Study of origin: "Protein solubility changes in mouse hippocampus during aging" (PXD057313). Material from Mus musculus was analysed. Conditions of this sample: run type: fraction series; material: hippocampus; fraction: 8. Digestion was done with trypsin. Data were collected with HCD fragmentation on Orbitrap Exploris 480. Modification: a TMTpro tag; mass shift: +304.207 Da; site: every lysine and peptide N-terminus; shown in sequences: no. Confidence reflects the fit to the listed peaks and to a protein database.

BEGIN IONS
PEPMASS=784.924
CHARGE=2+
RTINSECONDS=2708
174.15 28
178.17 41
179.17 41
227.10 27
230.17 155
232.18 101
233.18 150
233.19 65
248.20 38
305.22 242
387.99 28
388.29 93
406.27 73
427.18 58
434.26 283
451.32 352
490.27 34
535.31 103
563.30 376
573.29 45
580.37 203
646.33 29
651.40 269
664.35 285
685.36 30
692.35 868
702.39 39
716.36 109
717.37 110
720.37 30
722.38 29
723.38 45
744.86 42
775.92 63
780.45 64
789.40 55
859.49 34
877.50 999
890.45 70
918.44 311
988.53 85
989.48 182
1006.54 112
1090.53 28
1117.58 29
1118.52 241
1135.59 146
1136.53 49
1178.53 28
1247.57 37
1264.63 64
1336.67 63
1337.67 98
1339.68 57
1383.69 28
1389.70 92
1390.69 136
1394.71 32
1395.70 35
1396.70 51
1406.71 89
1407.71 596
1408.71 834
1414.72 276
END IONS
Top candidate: EEEPEAEK - secure
Mods: only the fixed ones | Chemical formula: C55[13C]14H111N11[15N]4O25 | Calculated mass: 1567.8227 Da | Backbone bonds with an ion: 7 of 7 | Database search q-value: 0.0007 | From protein: Neurofilament medium polypeptide (Nefm, P08553) | Observed mass: 1567.833 Da | Order not fixed by the main ion series: none
Ion assignments: 451.32 y1, 580.37 y2, 651.40 y3, 780.45 y4, 877.50 y5, 1006.54 y6, 1135.59 y7, 434.26 b1, 563.30 b2, 692.35 b3, 789.40 b4, 918.44 b5, 989.48 b6, 1118.52 b7, 859.49 y5-H2O, 988.53 y6-H2O, 1117.58 y7-H2O, 406.27 a1, 535.31 a2, 664.35 a3, 890.45 a5, 1090.53 a7, 775.92 precursor-H2O++, 227.10 int(EP), 427.18 int(EPEA), 305.22 whole tag